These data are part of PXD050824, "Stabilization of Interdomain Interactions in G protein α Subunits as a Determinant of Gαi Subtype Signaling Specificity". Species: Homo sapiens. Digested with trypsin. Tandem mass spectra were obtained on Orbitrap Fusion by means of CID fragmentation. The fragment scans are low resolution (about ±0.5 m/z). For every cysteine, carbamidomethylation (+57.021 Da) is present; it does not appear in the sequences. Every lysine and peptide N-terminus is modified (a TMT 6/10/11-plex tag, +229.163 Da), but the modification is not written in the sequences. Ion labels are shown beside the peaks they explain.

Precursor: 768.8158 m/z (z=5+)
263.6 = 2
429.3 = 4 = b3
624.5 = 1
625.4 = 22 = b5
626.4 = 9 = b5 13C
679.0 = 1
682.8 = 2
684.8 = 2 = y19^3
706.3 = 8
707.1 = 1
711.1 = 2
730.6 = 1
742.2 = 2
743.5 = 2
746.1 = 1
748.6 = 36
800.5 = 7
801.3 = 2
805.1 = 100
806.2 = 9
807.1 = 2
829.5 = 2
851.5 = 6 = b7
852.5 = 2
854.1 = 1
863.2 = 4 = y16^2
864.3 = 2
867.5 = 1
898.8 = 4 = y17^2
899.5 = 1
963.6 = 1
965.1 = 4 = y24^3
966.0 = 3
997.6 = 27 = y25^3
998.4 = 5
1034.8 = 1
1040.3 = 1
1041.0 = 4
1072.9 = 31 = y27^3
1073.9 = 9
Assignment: AGAPVPEPPKEEQQQALEQFAAAAAHSTPVRR (confidence 0.90)
Modifications: only the fixed ones
Precursor mass error: -1.5 ppm
Cleavages seen: 7 of 31